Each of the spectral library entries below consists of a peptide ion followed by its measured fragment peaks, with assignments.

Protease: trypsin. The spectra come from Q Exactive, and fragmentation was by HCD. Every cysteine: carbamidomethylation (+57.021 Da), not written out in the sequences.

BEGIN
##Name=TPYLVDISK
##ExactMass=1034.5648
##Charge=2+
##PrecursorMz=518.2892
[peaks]
72.081,12 = imm(V)
74.060,44 = a1
84.045,18
84.081,25 = imm(K-NH3)
86.097,49 = imm(L/I)
101.108,4 = imm(K)
120.081,7
127.087,6
129.103,38 = y1-H2O
130.087,25 = y1-NH3
136.076,100 = imm(Y)
143.118,4
145.061,5
147.113,38 = y1
153.103,10
155.082,11
167.056,10
169.134,7
171.113,94 = a2
181.098,7 = b2-H2O
185.165,4 = LV-CO internal
187.144,6
199.109,54 = b2
201.124,5 = IS internal
213.160,6 = LV internal
214.083,4
216.135,14 = y2-H2O
217.082,4
233.129,67 = PY-CO internal
234.147,50 = y2
239.096,4
244.167,17
249.161,33 = YL-CO internal
261.124,40 = PY internal
277.155,19 = YL internal
299.063,38
299.138,4
328.187,22 = LVD internal
344.162,10 = b3-H2O
344.977,7
347.229,38 = y3
359.029,4
362.172,26 = b3
374.209,17 = PYL internal
413.278,5
415.038,7
415.220,4 = VDIS internal
441.271,4 = LVDI internal
447.261,5 = a4
462.258,26 = y4
464.254,7
467.768,76 = y8^2
473.276,4 = PYLV internal
475.258,9 = b4
491.252,17 = YLVD internal
505.272,4
561.327,66 = y5
576.340,6
577.337,7
588.305,11 = PYLVD internal
674.410,84 = y6
689.358,9 = b6
837.474,54 = y7
934.519,5
END
Confidence in the match: almost certain, 99%

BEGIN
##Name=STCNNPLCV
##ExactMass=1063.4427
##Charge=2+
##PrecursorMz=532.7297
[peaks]
84.045,10
84.081,8
86.097,100 = imm(L/I)
101.071,20
102.055,9
116.017,4
118.087,12 = y1
120.081,5
129.103,53
130.087,7
133.044,47 = imm(C(cam))
136.076,6
147.113,14
149.045,7
157.098,12
159.092,44
161.093,4 = a2
167.056,5
173.129,4
183.150,5
187.089,11
187.108,16
189.088,4 = b2
197.129,13
211.145,4
215.085,4
215.104,4
215.140,53
216.070,4
221.085,9
225.044,17
225.124,5
232.113,9
239.096,34
243.134,16
258.161,4
260.106,15 = y2-H2O
260.198,5
261.089,9
262.141,5
272.125,5
275.081,4
278.118,48 = y2
285.157,6
299.063,11
371.177,7 = PLC internal
389.125,4 = CNN internal
403.164,7
411.203,6
422.169,10
445.244,8
488.251,8 = y4
503.284,7
537.199,23
560.180,10 = b5-NH3
577.204,18 = b5
616.367,5
620.361,7
636.266,18
674.258,5 = b6
693.359,4
779.432,8
820.482,12
822.345,8
END
Confidence in the match: almost certain, 99%